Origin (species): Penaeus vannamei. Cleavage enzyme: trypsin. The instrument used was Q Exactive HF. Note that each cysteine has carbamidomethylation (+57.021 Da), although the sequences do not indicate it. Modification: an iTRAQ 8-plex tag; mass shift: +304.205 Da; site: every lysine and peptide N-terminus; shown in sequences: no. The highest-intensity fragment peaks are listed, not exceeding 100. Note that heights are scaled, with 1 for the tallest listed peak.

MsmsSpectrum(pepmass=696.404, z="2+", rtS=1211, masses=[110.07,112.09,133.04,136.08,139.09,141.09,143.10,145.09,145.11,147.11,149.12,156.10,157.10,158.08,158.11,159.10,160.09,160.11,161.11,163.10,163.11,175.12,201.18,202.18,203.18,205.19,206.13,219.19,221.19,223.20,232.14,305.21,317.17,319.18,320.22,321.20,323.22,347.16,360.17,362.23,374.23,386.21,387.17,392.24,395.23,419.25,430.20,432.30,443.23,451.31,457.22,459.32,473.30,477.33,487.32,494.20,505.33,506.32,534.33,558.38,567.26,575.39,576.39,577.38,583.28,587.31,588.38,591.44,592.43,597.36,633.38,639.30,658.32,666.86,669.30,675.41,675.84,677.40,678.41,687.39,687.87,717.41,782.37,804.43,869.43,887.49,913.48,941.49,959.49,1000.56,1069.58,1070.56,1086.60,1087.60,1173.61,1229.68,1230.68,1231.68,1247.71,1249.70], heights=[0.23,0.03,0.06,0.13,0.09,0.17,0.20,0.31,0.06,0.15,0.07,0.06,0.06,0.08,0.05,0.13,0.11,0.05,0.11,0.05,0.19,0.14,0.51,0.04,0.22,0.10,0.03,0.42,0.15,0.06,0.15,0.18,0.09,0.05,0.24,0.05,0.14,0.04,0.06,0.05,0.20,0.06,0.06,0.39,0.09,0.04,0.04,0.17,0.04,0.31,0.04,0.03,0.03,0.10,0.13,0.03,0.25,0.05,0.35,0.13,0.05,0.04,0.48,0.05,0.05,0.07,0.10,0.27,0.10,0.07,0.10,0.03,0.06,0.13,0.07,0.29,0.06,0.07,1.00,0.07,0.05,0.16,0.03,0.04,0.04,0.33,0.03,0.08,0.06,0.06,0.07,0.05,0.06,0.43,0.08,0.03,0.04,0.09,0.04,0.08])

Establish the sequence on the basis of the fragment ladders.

In neutral form, the 2+ precursor at m/z 696.404 has a mass of 1390.793 Da.

y series, C-terminal residue first, counted from water plus a proton (19.018):
y1 451.31: +432.29 = K(+304.21)
y2 588.38: +137.07 = H
y3 675.41: +87.03 = S
y5 887.49: +212.08 = a gap (could be D + P, in either order)
y6 1000.56: +113.07 = L/I
Step from the final y ion to the whole peptide (MH+): 391.24 = S with the terminal +304.21

b series read N-terminus first; origin at a proton (1.007):
b1 392.24: +391.23 = S with the terminal +304.21
b2 505.33: +113.09 = L/I
b4 717.41: +212.08 = a gap (could be D + P, in either order)
b5 804.43: +87.02 = S
b6 941.49: +137.06 = H
The last b ion falls 432.30 short of MH+ minus water, which corresponds to K(+304.21)

These steps get as far as SL[gap 212.08]SHK, leaving the gaps open. Leu and Ile weigh the same, so both are written L.

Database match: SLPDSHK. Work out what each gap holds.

212.08 = PD (calculated 212.080)
The whole peptide comes to 1390.803 Da, against 1390.793 measured.

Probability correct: 95%
Ions assigned: b1 (392.24), y5 (887.49), y1 (451.31), y3 (675.41), b2 (505.33), imm H (110.07), tag ion (305.21), b4 (717.41), b2-H2O (487.32), a2 (477.33), y2 (588.38), b6 (941.49), parent-H2O++ (687.39), y6 (1000.56), b5 (804.43)